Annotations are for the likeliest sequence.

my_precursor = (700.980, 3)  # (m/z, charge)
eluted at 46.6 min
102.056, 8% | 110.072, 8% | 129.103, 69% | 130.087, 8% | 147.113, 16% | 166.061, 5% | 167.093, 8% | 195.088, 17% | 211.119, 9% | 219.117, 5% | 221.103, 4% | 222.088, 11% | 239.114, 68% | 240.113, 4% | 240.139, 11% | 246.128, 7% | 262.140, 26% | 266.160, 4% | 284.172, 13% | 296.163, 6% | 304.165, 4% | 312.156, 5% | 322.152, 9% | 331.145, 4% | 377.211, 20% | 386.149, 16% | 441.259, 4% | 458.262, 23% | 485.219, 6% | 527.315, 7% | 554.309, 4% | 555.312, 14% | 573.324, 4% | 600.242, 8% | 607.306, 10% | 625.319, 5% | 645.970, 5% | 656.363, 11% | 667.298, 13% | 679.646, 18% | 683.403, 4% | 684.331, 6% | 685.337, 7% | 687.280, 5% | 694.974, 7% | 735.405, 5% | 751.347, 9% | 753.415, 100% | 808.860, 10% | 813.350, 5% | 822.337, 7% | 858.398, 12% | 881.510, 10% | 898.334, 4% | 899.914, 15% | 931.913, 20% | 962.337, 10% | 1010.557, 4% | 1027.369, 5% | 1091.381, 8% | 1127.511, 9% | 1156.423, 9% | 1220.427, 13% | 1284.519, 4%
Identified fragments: 102.056 (immonium E), 110.072 (immonium H), 129.103 (y1-H2O), 130.087 (y1-NH3), 147.113 (y1), 211.119 (a2), 221.103 (b2-H2O), 239.114 (b2), 262.140 (y2), 296.163 (int PPT), 312.156 (int PVD), 322.152 (b3-CH4SO), 377.211 (y7^2+), 386.149 (b3), 441.259 (y8^2+), 458.262 (y4), 485.219 (b4), 600.242 (b5), 607.306 (int PPTPVD), 656.363 (y6), 667.298 (y17^3+), 679.646 (parent-CH4SO^3+), 687.280 (b6), 694.974 (parent-H2O^3+), 735.405 (y7-H2O), 751.347 (y13^2+), 753.415 (y7), 808.860 (y14^2+), 822.337 (b14^2+), 858.398 (y15^2+), 881.510 (y8), 898.334 (b8-CH4SO), 899.914 (y16-CH4SO^2+), 931.913 (y16^2+), 962.337 (b8), 1010.557 (y9), 1091.381 (b9), 1156.423 (b10-CH4SO), 1220.427 (b10), 1284.519 (b11-CH4SO)
Match: THM[Oxidation]VDSC[Carbamidomethyl]DEEKPPTPVDK
Chance of being right: 0.99
Modifications: oxidation on M3 and carbamidomethylation on C7 | Molecular formula: C86H137N23O34S2 | Monoisotopic mass: 2099.9140 Da | Matched intensity: 78% | Bonds covered: 14 of 17 | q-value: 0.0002 | Neutral mass: 2099.918 Da | Residues the ladder does not order: C7-D8, P13-T14, P15-V16

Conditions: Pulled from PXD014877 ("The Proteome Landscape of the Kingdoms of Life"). Recorded for this sample: organism: Gallus gallus; fraction: high-pH fraction 7. The digestion used trypsin. Acquired on Q Exactive with HCD.